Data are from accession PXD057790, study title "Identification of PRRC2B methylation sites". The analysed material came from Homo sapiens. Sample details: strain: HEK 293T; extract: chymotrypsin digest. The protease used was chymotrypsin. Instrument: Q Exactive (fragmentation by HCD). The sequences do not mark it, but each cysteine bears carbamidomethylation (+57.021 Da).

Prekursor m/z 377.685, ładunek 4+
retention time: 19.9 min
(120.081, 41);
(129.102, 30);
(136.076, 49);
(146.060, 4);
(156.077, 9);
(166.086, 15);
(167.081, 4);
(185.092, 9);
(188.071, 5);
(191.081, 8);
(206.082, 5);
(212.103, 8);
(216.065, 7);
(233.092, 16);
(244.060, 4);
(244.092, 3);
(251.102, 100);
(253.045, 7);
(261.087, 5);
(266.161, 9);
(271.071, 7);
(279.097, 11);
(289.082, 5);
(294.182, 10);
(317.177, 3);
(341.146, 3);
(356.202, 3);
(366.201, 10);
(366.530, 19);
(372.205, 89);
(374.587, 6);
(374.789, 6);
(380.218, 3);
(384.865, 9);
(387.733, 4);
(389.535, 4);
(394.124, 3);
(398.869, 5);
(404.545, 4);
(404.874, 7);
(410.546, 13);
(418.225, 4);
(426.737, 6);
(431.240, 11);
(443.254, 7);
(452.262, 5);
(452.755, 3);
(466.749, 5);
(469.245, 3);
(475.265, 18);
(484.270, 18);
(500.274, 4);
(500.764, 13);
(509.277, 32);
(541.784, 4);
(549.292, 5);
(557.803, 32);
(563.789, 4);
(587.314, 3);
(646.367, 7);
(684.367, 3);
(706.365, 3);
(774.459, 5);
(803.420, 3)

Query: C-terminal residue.
Phenylalanine, written F.

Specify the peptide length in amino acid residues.
Residue count: 12.

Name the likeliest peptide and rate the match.
DYDPNEKSKHKF
Estimated confidence: 0.99

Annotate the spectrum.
{"imm. F": 120.081, "imm. Y": 136.076, "y1": 166.086, "int. PN": 212.103, "int. NE": 244.092, "a2": 251.102, "b2-H2O": 261.087, "int. KH": 266.161, "b2": 279.097, "y2": 294.182, "int. PNE": 341.146, "y9+++": 372.205, "y6++": 387.733, "b3": 394.124, "y10+++": 410.546, "y3": 431.240, "y7-H2O++": 443.254, "y8-H2O++": 500.274, "y8-NH3++": 500.764, "y8++": 509.277, "y9-NH3++": 549.292, "y9++": 557.803, "y5": 646.367, "int. PNEKSK": 684.367, "y6": 774.459}

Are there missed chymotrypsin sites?
1; cleavage was missed after Y2.

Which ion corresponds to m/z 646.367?
Ion y5 is the peak at m/z 646.367: the last 5 residues (SKHKF), charge 1+.

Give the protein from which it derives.
Vesicle-associated membrane protein-associated protein A (VAPA, Q9P0L0), residues 84 to 95; the same sequence is also encoded elsewhere (other genes: 1).